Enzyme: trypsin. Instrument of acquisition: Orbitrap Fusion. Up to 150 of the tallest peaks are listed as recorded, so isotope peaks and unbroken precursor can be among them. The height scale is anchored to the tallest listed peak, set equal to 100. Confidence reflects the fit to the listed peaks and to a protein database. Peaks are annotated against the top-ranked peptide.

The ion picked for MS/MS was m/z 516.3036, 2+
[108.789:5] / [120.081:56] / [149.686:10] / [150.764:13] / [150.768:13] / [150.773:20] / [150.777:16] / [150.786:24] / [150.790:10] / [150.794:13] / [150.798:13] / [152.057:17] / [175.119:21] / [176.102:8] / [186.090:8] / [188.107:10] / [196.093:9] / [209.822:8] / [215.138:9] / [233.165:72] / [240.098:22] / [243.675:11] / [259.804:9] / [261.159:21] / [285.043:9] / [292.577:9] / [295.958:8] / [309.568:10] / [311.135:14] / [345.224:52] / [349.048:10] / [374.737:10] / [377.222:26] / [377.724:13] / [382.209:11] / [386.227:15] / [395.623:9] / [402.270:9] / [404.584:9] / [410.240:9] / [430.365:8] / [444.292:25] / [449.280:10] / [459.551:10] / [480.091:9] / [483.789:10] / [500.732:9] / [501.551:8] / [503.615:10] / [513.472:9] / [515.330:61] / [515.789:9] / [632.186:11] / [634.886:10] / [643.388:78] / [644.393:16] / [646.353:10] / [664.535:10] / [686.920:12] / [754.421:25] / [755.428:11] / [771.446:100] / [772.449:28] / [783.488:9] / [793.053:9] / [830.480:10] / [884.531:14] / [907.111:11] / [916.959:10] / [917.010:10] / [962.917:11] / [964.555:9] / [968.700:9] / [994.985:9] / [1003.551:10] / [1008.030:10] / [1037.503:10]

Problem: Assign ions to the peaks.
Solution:
y1 175.119
y3 345.224
y4 444.292
y6 643.388
y7 771.446
y7++ 386.227
y8 884.531
b2 261.159
y7-NH3 754.421
a2 233.165
imm. F 120.081
y6 M+1 644.393
y7-NH3 M+1 755.428
y7 M+1 772.449

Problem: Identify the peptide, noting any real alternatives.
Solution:
1) FLQQAVGLR, probability 99%

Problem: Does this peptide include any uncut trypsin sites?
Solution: No site was missed.

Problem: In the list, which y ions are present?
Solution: y1, y3, y4, y6, y7 and y8.

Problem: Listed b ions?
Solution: b2.

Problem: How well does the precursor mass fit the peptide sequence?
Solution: m/z calculated: 516.3035. Resulting error: +0.3 ppm.